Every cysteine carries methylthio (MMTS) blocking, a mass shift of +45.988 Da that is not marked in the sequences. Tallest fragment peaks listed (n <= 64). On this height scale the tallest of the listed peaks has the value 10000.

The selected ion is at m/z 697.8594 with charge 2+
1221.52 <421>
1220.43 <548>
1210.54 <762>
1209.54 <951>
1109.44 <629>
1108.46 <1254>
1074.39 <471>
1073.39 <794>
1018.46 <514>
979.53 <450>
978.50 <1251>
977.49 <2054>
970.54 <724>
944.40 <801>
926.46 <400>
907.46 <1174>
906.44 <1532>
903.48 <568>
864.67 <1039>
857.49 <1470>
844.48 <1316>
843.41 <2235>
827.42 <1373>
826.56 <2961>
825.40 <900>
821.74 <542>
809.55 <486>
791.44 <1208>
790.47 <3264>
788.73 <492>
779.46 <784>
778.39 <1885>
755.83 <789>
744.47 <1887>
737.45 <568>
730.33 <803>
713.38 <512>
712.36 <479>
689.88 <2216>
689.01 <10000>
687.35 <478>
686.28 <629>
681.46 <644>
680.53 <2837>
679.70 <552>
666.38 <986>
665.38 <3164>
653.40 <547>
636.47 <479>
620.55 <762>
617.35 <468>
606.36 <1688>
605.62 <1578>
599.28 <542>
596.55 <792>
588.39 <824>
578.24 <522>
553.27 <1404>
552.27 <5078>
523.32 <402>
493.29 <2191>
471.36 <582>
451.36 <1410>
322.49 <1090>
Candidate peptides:
  GQTMAQILTEFR | secure, 99%
Elemental formula: C60H99N17O19S | Monoisotopic mass: 1393.7024 Da | Share of listed intensity explained: 55% | Backbone bonds with an ion: 10 of 11 | Protein's organism: Bemisia tabaci | Observed mass: 1393.704 Da
Assigned peaks: 451.36 = y3 | 552.27 = y4 | 665.38 = y5 | 778.39 = y6 | 906.44 = y7 | 977.49 = y8 | 1108.46 = y9 | 1209.54 = y10 | 605.62 = y10(2+) | 617.35 = b6 | 730.33 = b7 | 843.41 = b8 | 944.40 = b9 | 1073.39 = b10 | 1220.43 = b11 | 599.28 = b6-H2O | 712.36 = b7-H2O | 713.38 = b7-NH3 | 825.40 = b8-H2O | 926.46 = b9-H2O | 689.01 = precursor-H2O(2+) | 553.27 = y4+i | 666.38 = y5+i | 779.46 = y6+i | 844.48 = b8+i | 978.50 = y8+i | 1074.39 = b10+i | 1109.44 = y9+i | 1210.54 = y10+i | 1221.52 = b11+i

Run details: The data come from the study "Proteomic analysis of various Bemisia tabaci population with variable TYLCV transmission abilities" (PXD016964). The sample was obtained from Bemisia tabaci. For digestion, trypsin was used. Run on LTQ Orbitrap Velos. Low-resolution MS/MS; allow 0.5 m/z on fragment masses.